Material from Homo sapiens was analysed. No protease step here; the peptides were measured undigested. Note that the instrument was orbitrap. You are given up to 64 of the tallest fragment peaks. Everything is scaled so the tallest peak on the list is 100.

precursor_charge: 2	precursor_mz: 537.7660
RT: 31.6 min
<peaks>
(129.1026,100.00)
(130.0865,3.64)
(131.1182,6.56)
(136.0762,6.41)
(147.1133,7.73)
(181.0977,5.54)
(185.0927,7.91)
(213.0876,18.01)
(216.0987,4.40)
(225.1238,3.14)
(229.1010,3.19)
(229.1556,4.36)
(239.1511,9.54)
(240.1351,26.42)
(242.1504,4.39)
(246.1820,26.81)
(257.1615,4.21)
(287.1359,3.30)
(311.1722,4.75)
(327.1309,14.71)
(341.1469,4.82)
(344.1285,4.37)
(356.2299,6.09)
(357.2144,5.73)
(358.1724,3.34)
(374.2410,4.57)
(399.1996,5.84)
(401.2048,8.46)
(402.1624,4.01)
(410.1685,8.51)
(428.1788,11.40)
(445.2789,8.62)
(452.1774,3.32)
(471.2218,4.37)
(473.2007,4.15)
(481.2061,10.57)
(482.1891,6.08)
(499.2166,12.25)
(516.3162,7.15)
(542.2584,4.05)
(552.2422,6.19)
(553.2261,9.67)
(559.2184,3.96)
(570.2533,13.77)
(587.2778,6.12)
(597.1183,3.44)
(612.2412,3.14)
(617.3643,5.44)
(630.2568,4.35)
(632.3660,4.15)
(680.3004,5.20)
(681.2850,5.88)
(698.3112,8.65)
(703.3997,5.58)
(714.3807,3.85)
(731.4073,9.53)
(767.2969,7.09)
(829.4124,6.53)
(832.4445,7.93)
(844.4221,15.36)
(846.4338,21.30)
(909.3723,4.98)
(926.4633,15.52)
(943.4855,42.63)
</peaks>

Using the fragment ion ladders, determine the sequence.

For the precursor at m/z 537.7660 in charge state 2+, the neutral mass is 1073.517 Da.

y ions in order from the C-terminus, measured from water plus a proton (19.018):
y2 246.1820: +227.1642 = tentatively K + V, order unknown
y3 374.2410: +128.0590 = Q
y4 445.2789: +71.0379 = A
y5 516.3162: +71.0373 = A
y6 617.3643: +101.0481 = T
y7 731.4073: +114.0430 = N
y8 846.4338: +115.0265 = D
y9 943.4855: +97.0517 = P
What is left from the last y ion to MH+: 131.04 = M

b series, N-terminal end first, starting from the mass of a proton (1.007):
b2 229.1010: +228.0937 = tentatively D + L/I, or E + V, or M + P, or N + N, order unknown
b3 344.1285: +115.0275 = D
b5 559.2184: +215.0899 = tentatively N + T, or Q + S, order unknown
b6 630.2568: +71.0384 = A

Together the steps give MPDNTAAQ[gap 227.1642], with each open stretch written as its mass.

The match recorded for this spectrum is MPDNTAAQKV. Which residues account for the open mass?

KV weighs 227.163, for the gap of 227.1642.
Whole peptide: calculated 1073.518 Da, measured 1073.517.

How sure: 99%
Identified fragments: 229.1010 is b2; 229.1556 is y2-NH3; 246.1820 is y2; 287.1359 is int(NTA); 327.1309 is int(PDN); 344.1285 is b3; 356.2299 is y3-H2O; 357.2144 is y3-NH3; 358.1724 is int(NTAA); 374.2410 is y3; 402.1624 is int(DNTA); 428.1788 is int(PDNT); 445.2789 is y4; 499.2166 is int(PDNTA); 516.3162 is y5; 559.2184 is b5; 570.2533 is int(PDNTAA); 612.2412 is b6-H2O; 617.3643 is y6; 630.2568 is b6; 714.3807 is y7-NH3; 731.4073 is y7; 829.4124 is y8-NH3; 846.4338 is y8; 926.4633 is y9-NH3; 943.4855 is y9